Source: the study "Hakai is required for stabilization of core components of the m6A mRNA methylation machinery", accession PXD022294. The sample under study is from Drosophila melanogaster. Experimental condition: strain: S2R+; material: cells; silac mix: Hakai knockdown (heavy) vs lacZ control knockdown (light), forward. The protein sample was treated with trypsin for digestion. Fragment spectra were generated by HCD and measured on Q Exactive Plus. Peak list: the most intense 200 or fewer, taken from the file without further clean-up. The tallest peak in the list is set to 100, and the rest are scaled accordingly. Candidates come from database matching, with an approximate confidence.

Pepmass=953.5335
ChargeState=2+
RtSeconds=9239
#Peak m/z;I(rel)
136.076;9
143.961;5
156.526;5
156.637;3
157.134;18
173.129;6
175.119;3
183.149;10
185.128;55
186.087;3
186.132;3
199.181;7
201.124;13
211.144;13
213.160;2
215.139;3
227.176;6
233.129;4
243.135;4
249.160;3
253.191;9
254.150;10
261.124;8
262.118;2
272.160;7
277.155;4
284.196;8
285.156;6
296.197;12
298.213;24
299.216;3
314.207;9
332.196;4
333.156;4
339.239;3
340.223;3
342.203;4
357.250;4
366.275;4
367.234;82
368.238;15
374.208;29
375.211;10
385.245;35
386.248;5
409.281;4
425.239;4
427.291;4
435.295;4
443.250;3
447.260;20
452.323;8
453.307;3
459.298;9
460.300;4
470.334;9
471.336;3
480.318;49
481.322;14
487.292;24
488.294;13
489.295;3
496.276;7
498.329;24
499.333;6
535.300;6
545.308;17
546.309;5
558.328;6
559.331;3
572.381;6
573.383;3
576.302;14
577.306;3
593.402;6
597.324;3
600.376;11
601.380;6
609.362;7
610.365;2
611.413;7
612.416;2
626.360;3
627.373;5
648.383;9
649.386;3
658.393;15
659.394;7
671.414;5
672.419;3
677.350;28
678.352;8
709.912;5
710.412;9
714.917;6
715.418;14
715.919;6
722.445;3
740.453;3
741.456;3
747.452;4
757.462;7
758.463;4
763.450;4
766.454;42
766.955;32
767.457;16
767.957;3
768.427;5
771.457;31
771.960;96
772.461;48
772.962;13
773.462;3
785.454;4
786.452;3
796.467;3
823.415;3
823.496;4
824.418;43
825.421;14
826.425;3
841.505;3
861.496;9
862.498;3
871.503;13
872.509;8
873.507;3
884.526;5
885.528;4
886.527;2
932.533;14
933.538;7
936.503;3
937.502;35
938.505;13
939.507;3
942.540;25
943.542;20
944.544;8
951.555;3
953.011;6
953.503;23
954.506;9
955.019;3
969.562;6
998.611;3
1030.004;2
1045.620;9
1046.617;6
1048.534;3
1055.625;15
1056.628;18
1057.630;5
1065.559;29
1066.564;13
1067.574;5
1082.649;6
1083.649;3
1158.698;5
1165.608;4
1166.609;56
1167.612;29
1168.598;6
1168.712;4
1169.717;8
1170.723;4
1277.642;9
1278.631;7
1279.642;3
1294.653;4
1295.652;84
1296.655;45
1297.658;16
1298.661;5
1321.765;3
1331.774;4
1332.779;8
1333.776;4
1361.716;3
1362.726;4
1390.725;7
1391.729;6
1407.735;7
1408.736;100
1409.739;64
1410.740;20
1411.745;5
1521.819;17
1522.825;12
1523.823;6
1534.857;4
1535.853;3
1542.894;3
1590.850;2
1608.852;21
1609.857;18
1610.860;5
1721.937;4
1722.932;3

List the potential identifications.
ALLSIIETQLFTEYVR(+10)
Est. probability: 99%

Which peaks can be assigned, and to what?
284.196: y2, 447.260: y3, 576.302: y4, 677.350: y5, 824.418: y6, 937.502: y7, 1065.559: y8, 1166.609: y9, 1295.652: y10, 1408.736: y11, 1521.819: y12, 1608.852: y13, 185.128: b2, 298.213: b3, 385.245: b4, 498.329: b5, 611.413: b6, 740.453: b7, 841.505: b8, 969.562: b9, 1082.649: b10, 1721.937: b15, 1048.534: y8-NH3, 1277.642: y10-H2O, 1390.725: y11-H2O, 1590.850: y13-H2O, 367.234: b4-H2O, 480.318: b5-H2O, 593.402: b6-H2O, 722.445: b7-H2O, 823.496: b8-H2O, 951.555: b9-H2O, 157.134: a2, 357.250: a4, 470.334: a5, 173.129: internal-LS-CO, 199.181: internal-LL-CO, 201.124: internal-LS, 215.139: internal-IE-CO, 227.176: internal-LL, 243.135: internal-IE, 296.197: internal-LLS-H2O, 314.207: internal-LLS, 427.291: internal-LLSI, 443.250: internal-SIIE, 136.076: imm. Y, 186.132: b2 M+1, 299.216: b3 M+1, 368.238: b4-H2O M+1, 386.248: b4 M+1, 471.336: a5 M+1, 481.322: b5-H2O M+1, 499.333: b5 M+1, 577.306: y4 M+1, 612.416: b6 M+1, 678.352: y5 M+1, 741.456: b7 M+1, 825.421: y6 M+1, 826.425: y6 M+2, 938.505: y7 M+1, 939.507: y7 M+2, 1066.564: y8 M+1, 1067.574: y8 M+2, 1083.649: b10 M+1, 1167.612: y9 M+1, 1296.655: y10 M+1, 1297.658: y10 M+2, 1298.661: y10 M+3, 1391.729: y11-H2O M+1, 1409.739: y11 M+1, 1410.740: y11 M+2, 1411.745: y11 M+3, 1522.825: y12 M+1, 1523.823: y12 M+2, 1609.857: y13 M+1, 1610.860: y13 M+2, 1722.932: b15 M+1

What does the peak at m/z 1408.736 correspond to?
m/z 1408.736 is y11: the last 11 residues (IETQLFTEYVR), charge 1+.

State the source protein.
tRNA (cytosine(34)-C(5))-methyltransferase (Nsun2, Q9W4M9), residues 84 to 99.